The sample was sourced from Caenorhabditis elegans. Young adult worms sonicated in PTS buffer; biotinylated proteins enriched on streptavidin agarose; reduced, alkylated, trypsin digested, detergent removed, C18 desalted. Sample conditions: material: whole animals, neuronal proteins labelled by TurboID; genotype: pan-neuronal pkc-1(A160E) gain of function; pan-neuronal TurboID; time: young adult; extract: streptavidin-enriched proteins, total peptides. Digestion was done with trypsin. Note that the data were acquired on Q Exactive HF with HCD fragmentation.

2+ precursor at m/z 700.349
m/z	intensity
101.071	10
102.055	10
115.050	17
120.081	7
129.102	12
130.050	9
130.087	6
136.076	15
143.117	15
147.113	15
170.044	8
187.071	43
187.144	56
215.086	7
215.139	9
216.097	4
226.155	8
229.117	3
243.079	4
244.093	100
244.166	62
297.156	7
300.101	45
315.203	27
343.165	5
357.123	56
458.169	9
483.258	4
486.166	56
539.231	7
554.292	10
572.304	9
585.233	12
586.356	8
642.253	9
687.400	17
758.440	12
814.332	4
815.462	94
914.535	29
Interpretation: C(pyrocam)VGGEVGATSALAPK
Reliability: likely, 75%
Measured neutral mass: 1398.683 Da
Assignments:
147.113 y1
244.166 y2
315.203 y3
586.356 y6
687.400 y7
758.440 y8
815.462 y9
914.535 y10
243.079 b2
300.101 b3
357.123 b4
486.166 b5
585.233 b6
642.253 b7
814.332 b9
129.102 y1-H2O
130.087 y1-NH3
226.155 y2-H2O
215.086 a2
458.169 a5
115.050 internal GG
187.071 internal GE
229.117 internal EV
244.093 internal GGE
102.055 Imm-E